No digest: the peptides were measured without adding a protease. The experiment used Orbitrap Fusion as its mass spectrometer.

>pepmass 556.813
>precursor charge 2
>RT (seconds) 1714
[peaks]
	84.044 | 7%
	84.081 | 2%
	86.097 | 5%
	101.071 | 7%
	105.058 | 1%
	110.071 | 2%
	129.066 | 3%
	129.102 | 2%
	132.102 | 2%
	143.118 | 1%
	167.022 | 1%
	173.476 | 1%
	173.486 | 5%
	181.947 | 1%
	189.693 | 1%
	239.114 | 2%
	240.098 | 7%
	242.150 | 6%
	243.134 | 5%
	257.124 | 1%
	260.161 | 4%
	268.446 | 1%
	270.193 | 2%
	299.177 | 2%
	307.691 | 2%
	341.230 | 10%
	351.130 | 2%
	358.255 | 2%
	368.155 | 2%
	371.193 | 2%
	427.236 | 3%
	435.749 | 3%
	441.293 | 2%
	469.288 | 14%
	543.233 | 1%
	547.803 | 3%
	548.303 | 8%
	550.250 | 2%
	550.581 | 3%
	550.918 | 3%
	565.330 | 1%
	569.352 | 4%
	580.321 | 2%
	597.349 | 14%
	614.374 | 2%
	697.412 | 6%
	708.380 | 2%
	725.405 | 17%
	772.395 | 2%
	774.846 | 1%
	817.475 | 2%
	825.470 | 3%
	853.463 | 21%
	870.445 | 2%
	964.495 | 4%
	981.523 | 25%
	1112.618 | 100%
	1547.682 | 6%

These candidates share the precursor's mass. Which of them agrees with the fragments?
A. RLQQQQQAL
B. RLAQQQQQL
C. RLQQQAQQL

(B)
Count of matched b and y ions: 3 for A, 12 for B and 7 for C.

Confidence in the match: 0.99
Identified fragments:
84.04 → imm(Q-NH3)
86.10 → imm(L/I)
101.07 → imm(Q)
132.10 → y1+
242.15 → y2-H2O+
243.13 → y2-NH3+
257.12 → internal QQ
260.16 → y2+
270.19 → b2+
299.18 → b5++
341.23 → b3+
371.19 → y3-NH3+
427.24 → b7++
441.29 → a4+
469.29 → b4+
547.80 → p-H2O++
548.30 → p-NH3++
569.35 → a5+
580.32 → b5-NH3+
597.35 → b5+
697.41 → a6+
708.38 → b6-NH3+
725.41 → b6+
772.40 → y6+
825.47 → a7+
853.46 → b7+
964.50 → b8-NH3+
981.52 → b8+
1112.62 → p+